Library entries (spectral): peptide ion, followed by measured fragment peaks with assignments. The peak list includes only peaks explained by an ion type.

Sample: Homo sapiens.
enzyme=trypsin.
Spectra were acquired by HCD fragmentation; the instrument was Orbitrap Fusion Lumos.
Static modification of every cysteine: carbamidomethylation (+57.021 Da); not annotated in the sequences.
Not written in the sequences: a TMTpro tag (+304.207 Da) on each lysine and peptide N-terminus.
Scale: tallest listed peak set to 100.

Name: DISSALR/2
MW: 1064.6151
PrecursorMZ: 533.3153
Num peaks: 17
158.092 16 y1-NH3
175.119 85 y1
271.176 14 y2-NH3
288.203 5 y2
305.214 19 cleaved tag
420.241 31 b1
446.272 6 y4
524.309 13 precursor-H2O++
602.347 7 b3-H2O
620.358 11 b3
646.388 100 y6
689.379 13 b4-H2O
707.390 24 b4
750.431 8 a5
760.415 10 b5-H2O
778.426 49 b5
891.508 8 b6
Estimated probability: 0.95